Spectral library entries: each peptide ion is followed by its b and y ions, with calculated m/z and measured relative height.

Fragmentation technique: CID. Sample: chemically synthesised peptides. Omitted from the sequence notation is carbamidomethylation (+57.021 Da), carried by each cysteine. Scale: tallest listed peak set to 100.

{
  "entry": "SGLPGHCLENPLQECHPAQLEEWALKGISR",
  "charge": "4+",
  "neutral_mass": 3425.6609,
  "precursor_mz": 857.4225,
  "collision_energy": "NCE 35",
  "moz": [372.740, 432.257, 465.780, 530.301, 533.243, 549.278, 560.352, 578.981, 581.769, 632.325, 638.311, 651.364, 673.436, 675.339, 702.340, 709.309, 718.025, 744.473, 750.912, 766.862, 788.071, 790.032, 799.438, 822.393, 826.085, 833.046, 846.877, 867.968, 869.099, 895.072, 906.794, 915.406, 918.751, 930.552, 947.983, 951.435, 956.446, 960.137, 1005.824, 1012.505, 1018.152, 1024.831, 1055.846, 1057.182, 1059.595, 1063.481, 1065.478, 1076.534, 1084.857, 1094.876, 1113.884, 1120.023, 1133.076, 1162.531, 1181.602, 1184.544, 1188.637, 1238.624, 1249.065, 1275.615, 1342.105, 1377.624, 1434.166],
  "h": [5, 35, 10, 15, 10, 10, 25, 5, 15, 10, 15, 5, 30, 10, 15, 15, 15, 25, 15, 15, 80, 15, 100, 10, 50, 15, 15, 10, 15, 15, 15, 10, 10, 20, 15, 20, 5, 65, 10, 45, 15, 15, 10, 90, 15, 15, 30, 40, 10, 10, 5, 10, 15, 5, 25, 20, 5, 10, 45, 20, 5, 5, 5],
  "ann": ["y7++", "y4", "y8++", "y9++", "b10++", "b6", "y5", "y15+++", "b11++", "y16+++", "b12++", "y11++", "y6", "y17+++", "b13++", "b7", "y18+++", "y7", "y13++", "b14++", "y20+++", "b21+++", "y14++", "b8", "y21+++", "b22+++", "b15++", "y15++", "y22+++", "b23+++", "y23+++", "b16++", "b24+++", "y8", "y16++", "b9", "b25+++", "y24+++", "y25+++", "y17++", "b27+++", "y26+++", "b28+++", "y27+++", "y9", "b19++", "b10", "y18++", "b29+++", "y28+++", "y29+++", "b20++", "y19++", "b11", "y20++", "b21++", "y10", "y21++", "b22++", "b12", "b23++", "b24++", "b25++"]
}

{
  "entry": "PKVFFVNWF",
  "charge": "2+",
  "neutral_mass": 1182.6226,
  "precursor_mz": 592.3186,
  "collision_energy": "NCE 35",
  "moz": [226.155, 325.223, 352.166, 416.739, 466.208, 472.292, 509.779, 543.792, 565.277, 619.360, 712.345, 718.429, 832.472, 859.414, 958.482, 1018.551, 1086.577],
  "h": [9, 9, 18, 2, 36, 34, 74, 8, 22, 26, 18, 100, 39, 9, 8, 29, 2],
  "ann": ["b2", "b3", "y2", "b7++", "y3", "b4", "b8++", "y8++", "y4", "b5", "y5", "b6", "b7", "y6", "y7", "b8", "y8"]
}

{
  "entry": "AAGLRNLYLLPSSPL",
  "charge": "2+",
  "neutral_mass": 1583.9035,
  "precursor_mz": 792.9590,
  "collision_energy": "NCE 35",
  "moz": [229.155, 316.187, 500.271, 591.853, 613.356, 678.885, 696.415, 726.440, 727.412, 859.478, 889.503, 972.562, 1085.647, 1269.731, 1356.763],
  "h": [3, 4, 58, 1, 17, 4, 3, 3, 2, 6, 2, 20, 100, 2, 10],
  "ann": ["y2", "y3", "y5", "b11++", "y6", "b13++", "b7", "y7", "b14++", "b8", "y8", "b9", "b10", "b12", "b13"]
}

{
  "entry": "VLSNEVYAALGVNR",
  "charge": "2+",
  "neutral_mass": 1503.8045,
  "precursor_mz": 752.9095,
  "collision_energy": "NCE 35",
  "moz": [289.162, 300.192, 388.230, 414.235, 445.252, 481.775, 543.277, 546.296, 558.336, 603.317, 629.373, 642.346, 646.833, 700.410, 703.375, 805.409, 863.473, 876.446, 947.483, 962.542, 1060.567, 1091.584, 1117.589, 1205.627, 1216.657, 1292.659, 1330.700],
  "h": [13, 2, 10, 2, 91, 1, 14, 1, 41, 3, 50, 27, 21, 81, 4, 11, 100, 16, 24, 37, 44, 7, 8, 5, 14, 17, 2],
  "ann": ["y2", "b3", "y3", "b4", "y4", "y9++", "b5", "y10++", "y5", "y11++", "y6", "b6", "y12++", "y7", "y13++", "b7", "y8", "b8", "b9", "y9", "b10", "y10", "b11", "y11", "b12", "y12", "b13"]
}

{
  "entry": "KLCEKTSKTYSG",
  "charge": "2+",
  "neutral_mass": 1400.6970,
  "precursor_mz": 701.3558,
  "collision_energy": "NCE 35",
  "moz": [242.186, 326.135, 402.217, 427.182, 488.268, 500.751, 531.260, 538.792, 555.277, 580.766, 620.324, 637.308, 642.309, 659.354, 663.840, 743.357, 760.402, 847.434, 871.452, 975.529, 1000.495, 1076.577, 1160.525, 1273.609],
  "h": [4, 4, 8, 5, 26, 3, 14, 18, 8, 47, 100, 52, 24, 26, 88, 15, 6, 10, 17, 49, 21, 5, 18, 5],
  "ann": ["b2", "y3", "b3", "y4", "b8++", "y9++", "b4", "b9++", "y5", "y10++", "b10++", "y11++", "y6", "b5", "b11++", "y7", "b6", "b7", "y8", "b8", "y9", "b9", "y10", "y11"]
}

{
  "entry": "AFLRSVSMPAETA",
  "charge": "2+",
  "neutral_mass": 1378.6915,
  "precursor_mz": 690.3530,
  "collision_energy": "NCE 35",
  "moz": [320.145, 381.219, 488.298, 530.784, 575.330, 581.300, 595.305, 619.276, 645.829, 654.834, 674.398, 706.308, 761.430, 892.471, 1060.561, 1189.603],
  "h": [1, 2, 73, 1, 2, 3, 13, 11, 24, 3, 11, 4, 8, 100, 5, 12],
  "ann": ["y3", "b7++", "b4", "b10++", "b5", "y11++", "b11++", "y6", "b12++", "y12++", "b6", "y7", "b7", "b8", "b10", "b11"]
}

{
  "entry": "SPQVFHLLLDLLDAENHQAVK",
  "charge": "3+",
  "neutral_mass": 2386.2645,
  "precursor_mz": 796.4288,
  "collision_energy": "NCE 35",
  "moz": [246.181, 313.151, 317.218, 348.693, 405.219, 412.219, 413.214, 445.277, 448.733, 461.761, 506.246, 518.303, 559.287, 562.788, 575.816, 582.336, 619.330, 632.358, 676.844, 688.900, 696.346, 733.386, 746.414, 781.932, 789.928, 809.430, 825.421, 846.470, 896.458, 903.475, 914.999, 922.515, 972.005, 988.534, 1011.485, 1035.599, 1036.034, 1038.068, 1071.553, 1102.097, 1121.087, 1124.569, 1150.625, 1237.654, 1263.710, 1352.680, 1376.794, 1465.765, 1491.821, 1578.849, 1691.900],
  "h": [1, 4, 5, 3, 3, 9, 3, 8, 13, 4, 10, 5, 7, 6, 30, 7, 28, 17, 5, 4, 24, 14, 13, 10, 5, 8, 19, 22, 24, 6, 51, 12, 12, 100, 49, 20, 16, 58, 22, 24, 68, 14, 24, 5, 13, 4, 6, 2, 6, 2, 2],
  "ann": ["y2", "b3", "y3", "y6++", "b7++", "b4", "y7++", "y4", "y8++", "b8++", "y9++", "b9++", "b5", "y10++", "b10++", "y5", "y11++", "b11++", "y12++", "b12++", "b6", "y13++", "b13++", "b14++", "y14++", "b7", "y7", "y15++", "y8", "b16++", "y16++", "b8", "b17++", "y17++", "y9", "b9", "b18++", "y18++", "b19++", "y19++", "b20++", "y10", "b10", "y11", "b11", "y12", "b12", "y13", "b13", "y14", "b15"]
}

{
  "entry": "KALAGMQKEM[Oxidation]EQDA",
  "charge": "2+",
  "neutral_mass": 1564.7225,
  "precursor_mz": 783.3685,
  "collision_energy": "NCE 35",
  "moz": [313.223, 333.140, 384.261, 441.282, 572.323, 609.218, 617.302, 627.260, 681.331, 683.802, 700.381, 738.261, 738.845, 828.476, 866.356, 957.519, 994.415, 1104.554, 1125.455, 1182.477, 1233.597, 1253.514, 1366.598, 1437.635],
  "h": [4, 4, 9, 4, 11, 4, 4, 2, 24, 5, 11, 7, 100, 9, 9, 5, 5, 9, 4, 13, 11, 11, 5, 4],
  "ann": ["b3", "y3", "b4", "b5", "b6", "y5", "b11++", "y11++", "b12++", "y12++", "b7", "y6", "b13++", "b8", "y7", "b9", "y8", "b10", "y9", "y10", "b11", "y11", "y12", "y13"]
}

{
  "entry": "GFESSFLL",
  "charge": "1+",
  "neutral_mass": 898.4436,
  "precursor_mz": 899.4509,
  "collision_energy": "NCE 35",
  "moz": [334.140, 421.172, 508.204, 566.318, 655.272, 695.361, 768.356, 842.429],
  "h": [1, 2, 3, 4, 32, 5, 100, 1],
  "ann": ["b3", "b4", "b5", "y5", "b6", "y6", "b7", "y7"]
}